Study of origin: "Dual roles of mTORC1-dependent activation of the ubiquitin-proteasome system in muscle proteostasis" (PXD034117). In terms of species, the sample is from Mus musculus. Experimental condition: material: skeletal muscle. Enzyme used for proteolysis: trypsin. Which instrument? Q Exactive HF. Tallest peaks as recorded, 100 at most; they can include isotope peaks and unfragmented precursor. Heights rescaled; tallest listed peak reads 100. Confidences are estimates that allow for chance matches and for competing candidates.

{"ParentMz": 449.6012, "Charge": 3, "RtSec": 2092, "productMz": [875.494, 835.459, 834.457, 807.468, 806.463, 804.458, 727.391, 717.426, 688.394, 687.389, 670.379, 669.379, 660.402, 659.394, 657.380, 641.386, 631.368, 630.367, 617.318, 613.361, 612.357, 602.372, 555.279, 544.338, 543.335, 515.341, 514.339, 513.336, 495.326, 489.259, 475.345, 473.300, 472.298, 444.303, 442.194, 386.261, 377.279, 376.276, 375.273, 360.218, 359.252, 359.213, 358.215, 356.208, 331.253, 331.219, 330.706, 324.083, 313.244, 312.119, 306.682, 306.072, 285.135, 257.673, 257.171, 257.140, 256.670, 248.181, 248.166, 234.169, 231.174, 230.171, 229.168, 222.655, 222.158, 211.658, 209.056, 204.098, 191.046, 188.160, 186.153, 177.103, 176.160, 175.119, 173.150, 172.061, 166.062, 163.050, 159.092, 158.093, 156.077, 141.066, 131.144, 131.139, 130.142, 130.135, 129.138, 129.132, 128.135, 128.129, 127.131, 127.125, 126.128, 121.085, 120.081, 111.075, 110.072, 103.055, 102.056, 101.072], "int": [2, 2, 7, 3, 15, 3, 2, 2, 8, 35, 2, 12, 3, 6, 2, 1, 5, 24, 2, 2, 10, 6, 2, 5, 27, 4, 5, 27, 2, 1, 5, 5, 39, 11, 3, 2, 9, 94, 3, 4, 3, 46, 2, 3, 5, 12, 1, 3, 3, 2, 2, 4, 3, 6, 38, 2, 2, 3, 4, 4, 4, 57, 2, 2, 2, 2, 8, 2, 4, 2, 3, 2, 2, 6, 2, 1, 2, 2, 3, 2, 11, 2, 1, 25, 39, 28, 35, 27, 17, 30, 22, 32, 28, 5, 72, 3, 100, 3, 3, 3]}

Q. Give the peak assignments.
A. 376.28 (y1 +K[TMT6plex]), 513.34 (y2 +H), 257.17 (y2++), 330.71 (y3++ +F), 717.43 (y4 +G), 804.46 (y5 +S), 875.49 (y6 +A), 359.21 (b1 +[TMT6plex]-E), 472.30 (b2 +I), 543.34 (b3 +A), 630.37 (b4 +S), 687.39 (b5 +G), 834.46 (b6 +F), 359.25 (y1-NH3), 495.33 (y2-H2O), 612.36 (b4-H2O), 669.38 (b5-H2O), 331.22 (a1), 444.30 (a2), 602.37 (a4), 659.39 (a5), 806.46 (a6), 257.14 (FH-CO internal), 285.14 (FH internal), 102.06 (imm(E)), 110.07 (imm(H)), 120.08 (imm(F)), 230.17 (tag ion), 126.13 (reporter ion), 127.13 (reporter ion), 127.13 (reporter ion), 128.13 (reporter ion), 128.14 (reporter ion), 129.13 (reporter ion), 129.14 (reporter ion), 130.14 (reporter ion), 130.14 (reporter ion), 131.14 (reporter ion), 131.14 (reporter ion), 111.08 (imm(H) isotope), 121.09 (imm(F) isotope), 231.17 (tag ion isotope), 257.67 (y2++ isotope), 360.22 (b1 isotope), 377.28 (y1 isotope), 473.30 (b2 isotope), 514.34 (y2 isotope), 544.34 (b3 isotope), 613.36 (b4-H2O isotope), 631.37 (b4 isotope), 660.40 (a5 isotope), 670.38 (b5-H2O isotope), 688.39 (b5 isotope), 807.47 (a6 isotope), 835.46 (b6 isotope)

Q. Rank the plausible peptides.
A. [TMT6plex]-EIASGFHK[TMT6plex] (99%)

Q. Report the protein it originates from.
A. Membrane-bound acylglycerophosphatidylinositol O-acyltransferase MBOAT7 (Mboat7, Q8CHK3), residues 129 to 136.

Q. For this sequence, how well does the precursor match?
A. Error in ppm: +4.3 (calculated m/z 449.5993).

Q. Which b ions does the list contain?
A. b1, b2, b3, b4, b5 and b6.

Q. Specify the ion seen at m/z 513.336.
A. The signal at m/z 513.336 is annotated y2: the last 2 residues (HK), charge 1+.